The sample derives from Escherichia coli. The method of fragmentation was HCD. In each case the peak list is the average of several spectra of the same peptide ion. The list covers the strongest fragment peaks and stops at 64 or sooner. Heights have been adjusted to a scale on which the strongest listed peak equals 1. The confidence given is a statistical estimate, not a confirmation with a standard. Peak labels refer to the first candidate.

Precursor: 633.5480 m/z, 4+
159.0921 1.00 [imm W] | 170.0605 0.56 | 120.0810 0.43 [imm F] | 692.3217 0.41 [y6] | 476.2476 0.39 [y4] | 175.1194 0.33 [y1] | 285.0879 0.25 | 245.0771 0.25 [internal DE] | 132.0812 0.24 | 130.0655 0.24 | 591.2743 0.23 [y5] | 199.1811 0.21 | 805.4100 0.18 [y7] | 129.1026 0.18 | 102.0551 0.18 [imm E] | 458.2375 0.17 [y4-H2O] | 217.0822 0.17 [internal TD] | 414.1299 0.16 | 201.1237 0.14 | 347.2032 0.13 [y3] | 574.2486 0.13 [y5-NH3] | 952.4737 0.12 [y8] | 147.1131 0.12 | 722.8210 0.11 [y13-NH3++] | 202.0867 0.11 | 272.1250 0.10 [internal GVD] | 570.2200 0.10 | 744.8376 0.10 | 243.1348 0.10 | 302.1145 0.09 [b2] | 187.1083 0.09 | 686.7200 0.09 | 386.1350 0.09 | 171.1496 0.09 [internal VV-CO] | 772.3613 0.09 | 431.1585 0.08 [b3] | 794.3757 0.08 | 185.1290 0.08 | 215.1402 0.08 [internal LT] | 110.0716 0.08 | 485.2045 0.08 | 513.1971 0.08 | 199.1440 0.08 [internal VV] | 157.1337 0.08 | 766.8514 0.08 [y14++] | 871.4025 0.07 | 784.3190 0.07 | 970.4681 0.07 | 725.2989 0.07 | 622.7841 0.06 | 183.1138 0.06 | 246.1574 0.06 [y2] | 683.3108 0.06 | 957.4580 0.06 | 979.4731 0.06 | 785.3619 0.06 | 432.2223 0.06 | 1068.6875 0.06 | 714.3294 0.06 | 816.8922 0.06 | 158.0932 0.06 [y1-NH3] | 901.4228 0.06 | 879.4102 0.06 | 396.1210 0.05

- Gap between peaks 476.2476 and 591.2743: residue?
  The spacing comes out at 115.0267. That corresponds to aspartate (D), residue mass 115.0269.

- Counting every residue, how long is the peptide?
  23 residues.

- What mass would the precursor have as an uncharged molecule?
  2530.163 Da, where the mass equals 4 times (m/z − 1.00728).

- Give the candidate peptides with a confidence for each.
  {"WDEVGVDVVAEATGLFLTDETAR plus a potassium ion in place of a proton (+37.956 Da), site not determined": "99%"}

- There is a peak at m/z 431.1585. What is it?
  That's b3 at m/z 431.1585, in other words the first 3 residues (WDE), charge 1+.

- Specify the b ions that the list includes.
  b2 and b3.